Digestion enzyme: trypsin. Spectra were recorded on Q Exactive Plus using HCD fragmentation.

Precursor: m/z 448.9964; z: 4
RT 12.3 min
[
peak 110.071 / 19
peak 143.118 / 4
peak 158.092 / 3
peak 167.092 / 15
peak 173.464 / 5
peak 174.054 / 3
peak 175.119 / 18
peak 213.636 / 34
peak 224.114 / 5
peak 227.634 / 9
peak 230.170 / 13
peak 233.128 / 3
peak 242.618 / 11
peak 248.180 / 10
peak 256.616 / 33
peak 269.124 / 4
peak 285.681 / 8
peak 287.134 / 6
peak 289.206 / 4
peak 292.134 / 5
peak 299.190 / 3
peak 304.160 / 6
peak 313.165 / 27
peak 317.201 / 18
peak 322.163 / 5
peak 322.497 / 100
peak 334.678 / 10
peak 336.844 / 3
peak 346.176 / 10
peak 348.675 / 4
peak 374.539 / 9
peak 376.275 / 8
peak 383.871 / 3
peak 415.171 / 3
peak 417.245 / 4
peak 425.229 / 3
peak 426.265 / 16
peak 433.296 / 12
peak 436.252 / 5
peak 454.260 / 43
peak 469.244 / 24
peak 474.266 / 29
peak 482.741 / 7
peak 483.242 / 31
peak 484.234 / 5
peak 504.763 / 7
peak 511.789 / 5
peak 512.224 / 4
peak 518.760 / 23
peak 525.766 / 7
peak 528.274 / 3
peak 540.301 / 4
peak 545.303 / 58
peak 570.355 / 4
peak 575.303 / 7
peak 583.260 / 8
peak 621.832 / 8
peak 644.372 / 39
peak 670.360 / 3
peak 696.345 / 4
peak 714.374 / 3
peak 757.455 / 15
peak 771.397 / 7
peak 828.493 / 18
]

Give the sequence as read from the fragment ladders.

The precursor at m/z 448.9964, charge 4+, has a neutral mass of 1791.956 Da.

Take water plus a proton (19.018) as the start and read the y series from the C-terminus:
y1 175.119: +156.101 = R
y2 304.160: +129.041 = E
y3 417.245: +113.085 = L/I
y4 474.266: +57.021 = G
y5 545.303: +71.037 = A
y6 644.372: +99.069 = V
y7 757.455: +113.083 = L/I
y8 828.493: +71.038 = A
From the end of the y ladder to the whole peptide (MH+): 964.47 = a stretch of undetermined residues

b ions: N-terminus first, starting mass one proton (1.007):
b1 317.201: +316.194 = S with the terminal +229.16
b2 454.260: +137.059 = H
b4 714.374: +260.114 = perhaps L/I + M(+15.99), or P + Y (order unknown)
b5 771.397: +57.023 = G

The complement of y 828.493 lies 194.08 from b 771.397: H(+57.02)

That gives (+229.16)-SH{260.114}GH(+57.02)ALVAGLER; these steps do not settle the rest. L is written for L/I.

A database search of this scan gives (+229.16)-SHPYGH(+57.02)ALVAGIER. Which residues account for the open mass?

260.114: PY, 260.116 by calculation
Peptide mass: 1791.958 Da (calculated).

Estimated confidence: strong
Fragment annotation: b6^3+ = 322.50; y5 = 545.30; b2 = 454.26; y6 = 644.37; b6^2+ = 483.24; y4 = 474.27; b7^2+ = 518.76; Imm-H = 110.07; b1 = 317.20; y1 = 175.12; y8 = 828.49; a2 = 426.27; y7 = 757.46; cleaved tag = 230.17; b7^3+ = 346.18; b2^2+ = 227.63; y11^2+ = 621.83; int(PYGH(+57.02)A) = 583.26; b8^2+ = 575.30; b5 = 771.40; y2-17 = 287.13; y2 = 304.16; y9^2+ = 511.79; b2-18 = 436.25; int(PYGH(+57.02)) = 512.22; int(PYGH(+57.02)AL) = 696.35; y10^2+ = 540.30; y3 = 417.25; a1 = 289.21; int(YGH(+57.02)) = 415.17; y12^2+ = 670.36; b8^3+ = 383.87; y1-17 = 158.09; b4 = 714.37; y5-17 = 528.27